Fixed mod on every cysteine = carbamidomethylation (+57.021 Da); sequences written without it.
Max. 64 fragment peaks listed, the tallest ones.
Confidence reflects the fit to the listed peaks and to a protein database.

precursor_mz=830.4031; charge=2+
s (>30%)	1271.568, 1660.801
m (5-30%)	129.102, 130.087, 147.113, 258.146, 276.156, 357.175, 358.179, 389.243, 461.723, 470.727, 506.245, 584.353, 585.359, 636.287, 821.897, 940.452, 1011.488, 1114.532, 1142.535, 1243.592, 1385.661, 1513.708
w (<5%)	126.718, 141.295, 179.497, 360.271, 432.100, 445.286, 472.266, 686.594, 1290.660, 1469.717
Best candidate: RHELSTSEAMELEK
Estimated confidence: highly likely
Modified residues: none; Elemental formula: C68H114N20O26S; Monoisotopic mass: 1658.7934 Da; Precursor error: -1.0 ppm; Share of listed intensity explained: 56%; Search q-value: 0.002; Protein: Nucleoprotein TPR (LOC113495827, A0A7E5VQQ7); Location: 640-653; Precursor neutral mass: 1658.792 Da; Residues whose order the peaks leave open: R1-E8
What each peak is: y1 +K at 147.11; y2 +E at 276.16; y3 +L at 389.24; b8 at 940.45; b8²⁺ at 470.73; b9 +A at 1011.49; b9²⁺ at 506.25; b10 +M at 1142.54; b11 +E at 1271.57; b11²⁺ at 636.29; b13 +LE at 1513.71; y1-H2O at 129.10; y1-NH3 at 130.09; y2-H2O at 258.15; b8-H2O²⁺ at 461.72; a10 at 1114.53; precursor-NH3²⁺ at 821.90

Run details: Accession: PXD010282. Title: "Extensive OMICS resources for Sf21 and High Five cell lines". Organisms in this study: Spodoptera frugiperda and Trichoplusia ni. Recorded for this sample: strain: High Five; material: cells; extract: tryptic peptides, high pH reversed-phase prefractionated; method: MaxQuant Andromeda peak list, HCD FTMS. For digestion, trypsin was used. Note that fragments of known charge are reported as if singly charged.